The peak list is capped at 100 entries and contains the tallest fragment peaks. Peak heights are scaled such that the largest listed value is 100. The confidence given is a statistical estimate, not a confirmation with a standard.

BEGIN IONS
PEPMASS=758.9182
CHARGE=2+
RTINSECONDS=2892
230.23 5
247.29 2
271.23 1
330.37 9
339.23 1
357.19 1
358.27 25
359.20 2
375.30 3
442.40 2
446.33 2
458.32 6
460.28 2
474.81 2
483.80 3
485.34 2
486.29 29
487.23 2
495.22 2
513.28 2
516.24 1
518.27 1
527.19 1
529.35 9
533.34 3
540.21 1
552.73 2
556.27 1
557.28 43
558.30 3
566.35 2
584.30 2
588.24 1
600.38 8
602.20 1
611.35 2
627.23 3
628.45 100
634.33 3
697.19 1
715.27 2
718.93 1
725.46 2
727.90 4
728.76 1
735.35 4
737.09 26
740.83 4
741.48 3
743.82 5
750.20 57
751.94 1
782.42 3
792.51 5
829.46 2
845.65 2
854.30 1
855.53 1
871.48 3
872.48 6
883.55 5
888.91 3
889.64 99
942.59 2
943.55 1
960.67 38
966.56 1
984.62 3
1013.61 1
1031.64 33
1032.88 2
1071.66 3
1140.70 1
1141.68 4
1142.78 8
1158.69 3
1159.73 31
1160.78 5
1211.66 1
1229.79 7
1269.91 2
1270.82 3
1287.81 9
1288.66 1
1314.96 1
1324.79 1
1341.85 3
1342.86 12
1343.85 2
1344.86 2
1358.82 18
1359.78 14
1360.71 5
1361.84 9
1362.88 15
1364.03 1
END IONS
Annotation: 330.37 is a1+; 358.27 is b1+; 446.33 is y4+; 458.32 is a2+; 486.29 is b2+; 487.23 is b2+ iso1; 529.35 is a3+; 533.34 is y5+; 557.28 is b3+; 558.30 is b3+ iso1; 600.38 is a4+; 611.35 is b4-NH3+; 628.45 is b4+; 634.33 is y6+; 750.20 is p-H2O++; 782.42 is b6+; 792.51 is y8+; 871.48 is y9-H2O+; 872.48 is y9-NH3+; 883.55 is b7+; 889.64 is y9+; 960.67 is y10+; 984.62 is b8+; 1031.64 is y11+; 1071.66 is b9+; 1142.78 is y12-NH3+; 1158.69 is b10+; 1159.73 is y12+; 1160.78 is y12+ iso1; 1229.79 is b11+; 1342.86 is b12+; 1343.85 is b12+ iso1
Candidate: [TMT6plex]-QQAAPGTTSSALR
ID confidence: near certain, 99%
Modified residues: a TMT 6/10/11-plex tag on the N-terminus
Theoretical neutral mass: 1515.8208 Da
Share of listed intensity explained: 73%
Bonds covered: 12 of 12
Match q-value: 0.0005
Protein match: V-type proton ATPase subunit a (PAPYR_10425, A0ABQ8U8U1)
Position in protein: 171-183

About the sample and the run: Derived from Paratrimastix pyriformis. Sample conditions: material: cells; tmt channels: differential centrifugation subcellular fractions (LOPIT). Proteolytic enzyme: trypsin. Peptides were fragmented with CID and the spectra were recorded on Orbitrap Fusion. The fragment scans are low resolution (about ±0.5 m/z).